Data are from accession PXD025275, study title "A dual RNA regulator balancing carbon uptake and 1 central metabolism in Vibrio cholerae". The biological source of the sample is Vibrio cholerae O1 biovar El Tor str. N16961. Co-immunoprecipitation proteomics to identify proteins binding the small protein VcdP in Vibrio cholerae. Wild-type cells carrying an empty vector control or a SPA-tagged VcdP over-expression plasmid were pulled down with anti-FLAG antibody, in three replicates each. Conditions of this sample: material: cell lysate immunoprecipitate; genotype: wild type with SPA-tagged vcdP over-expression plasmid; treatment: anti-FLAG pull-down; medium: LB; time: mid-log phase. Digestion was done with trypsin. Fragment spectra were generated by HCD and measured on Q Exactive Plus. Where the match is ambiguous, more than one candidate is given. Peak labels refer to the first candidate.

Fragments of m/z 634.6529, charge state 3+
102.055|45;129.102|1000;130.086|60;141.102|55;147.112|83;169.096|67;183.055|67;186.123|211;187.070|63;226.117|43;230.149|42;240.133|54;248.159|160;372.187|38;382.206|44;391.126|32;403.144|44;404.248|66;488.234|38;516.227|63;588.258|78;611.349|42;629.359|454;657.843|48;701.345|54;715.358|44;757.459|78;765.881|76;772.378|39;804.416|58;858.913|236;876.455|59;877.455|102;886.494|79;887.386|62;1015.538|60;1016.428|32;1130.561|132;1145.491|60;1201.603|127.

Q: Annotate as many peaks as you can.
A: 147.11: y1 +K | 248.16: y2 +T | 404.25: y4 +GV | 629.36: y6 +PQ | 757.46: y7 +K | 886.49: y8 +E | 1015.54: y9 +E | 1130.56: y10 +D | 1201.60: y11 +A | 657.84: y12^2 +L | 715.36: y13^2 +D | 765.88: y14^2 +T | 858.91: y16^2 +GE | 186.12: b2 +GK | 372.19: b4 +GE | 588.26: b6 +TD | 701.35: b7 +L | 772.38: b8 +A | 1145.49: b11 +DEE | 129.10: y1-H2O | 130.09: y1-NH3 | 230.15: y2-H2O | 611.35: y6-H2O | 169.10: b2-NH3 | 226.12: b3-NH3 | 187.07: int(GE) | 382.21: int(PQGV) | 403.14: int(GETD) | 102.06: imm(E)

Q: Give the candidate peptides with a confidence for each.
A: GKGETDLADEEKPQGVTK
Confidence: 0.99

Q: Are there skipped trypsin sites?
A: Count: 1. Location: after K2.

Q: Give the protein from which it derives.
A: Carbon starvation protein A, putative (VC_0687, Q9KU42), residues 475 to 492.

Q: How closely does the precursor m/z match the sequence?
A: By calculation the m/z is 634.6532, which means an error of -0.5 ppm.